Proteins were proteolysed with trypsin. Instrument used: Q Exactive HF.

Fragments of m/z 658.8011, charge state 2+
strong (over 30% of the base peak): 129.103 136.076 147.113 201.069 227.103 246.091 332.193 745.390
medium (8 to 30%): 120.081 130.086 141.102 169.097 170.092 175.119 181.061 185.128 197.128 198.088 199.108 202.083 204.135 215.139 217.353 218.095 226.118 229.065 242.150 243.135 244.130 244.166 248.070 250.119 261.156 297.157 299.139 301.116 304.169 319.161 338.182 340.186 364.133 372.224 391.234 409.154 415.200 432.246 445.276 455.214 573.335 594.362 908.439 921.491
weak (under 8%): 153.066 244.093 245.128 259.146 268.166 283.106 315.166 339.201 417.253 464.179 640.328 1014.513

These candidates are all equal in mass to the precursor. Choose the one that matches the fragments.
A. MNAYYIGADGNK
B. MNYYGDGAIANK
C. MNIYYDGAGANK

The answer is MNYYGDGAIANK, option B.

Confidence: 0.99
What each peak is: 147.11 y1 | 261.16 y2 | 332.19 y3 | 445.28 y4 | 573.34 y6 | 745.39 y8 | 908.44 y9 | 246.09 b2 | 409.15 b3 | 129.10 y1-H2O | 130.09 y1-NH3 | 244.13 y2-NH3 | 315.17 y3-NH3 | 229.07 b2-NH3 | 218.10 a2 | 242.15 internal GAI | 244.09 internal DGA | 301.12 internal GDGA | 136.08 imm(Y)